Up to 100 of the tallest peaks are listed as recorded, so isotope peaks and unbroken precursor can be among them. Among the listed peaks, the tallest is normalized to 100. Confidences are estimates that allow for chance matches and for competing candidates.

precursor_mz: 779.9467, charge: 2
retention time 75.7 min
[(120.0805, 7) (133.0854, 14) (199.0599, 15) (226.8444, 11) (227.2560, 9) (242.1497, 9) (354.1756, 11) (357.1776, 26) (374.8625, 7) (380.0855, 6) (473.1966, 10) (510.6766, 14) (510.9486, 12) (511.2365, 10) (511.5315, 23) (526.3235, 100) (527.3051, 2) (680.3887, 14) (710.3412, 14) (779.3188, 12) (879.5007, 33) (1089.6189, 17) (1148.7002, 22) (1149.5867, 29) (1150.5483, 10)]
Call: IQDIPLPGAQPPSIL 90%
Modified residues: none
Chemical formula: C72H119N17O21
Explained intensity: 48%
Bond coverage: 5 of 14
From protein: WW domain-binding protein 11 (WBP11, Q9Y2W2)
Observed mass: 1557.879 Da
Order not shown by the fragments: I1-Q2, P5-L6, P7-Q10, P11-L15
Annotated peaks:
b2 242.1497
internal PGAQ 354.1756
b3 357.1776
y5 526.3235
b6 680.3887
y9 879.5007
y11 1089.6189

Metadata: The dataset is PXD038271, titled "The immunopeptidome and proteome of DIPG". Sample: Homo sapiens. Immunopeptidomics of patient-derived diffuse intrinsic pontine glioma (DIPG) cell lines to find HLA class I-presented peptide targets for immunotherapy. Four HLA-A*02:01-positive cell lines were lysed and HLA complexes captured sequentially, first with the anti-HLA-A2 antibody BB7.2, then with the pan class I antibody W6/32, giving one run per antibody per line. Cell pellets lysed in IGEPAL buffer; serial immunoaffinity capture (BB7.2 then W6/32); acid elution, 5 kDa filter, C18 desalting, iRT spike; nanoLC-MS/MS on Q Exactive Plus, DDA, HCD. The sample: strain: SU-DIPG38; material: cultured cells; health: diffuse intrinsic pontine glioma; medium: tumor stem medium; extract: HLA-A2 peptide pull-down (BB7.2); method: Q Exactive Plus, nanoLC-MS/MS DDA. Proteolytic digestion was not part of the sample preparation.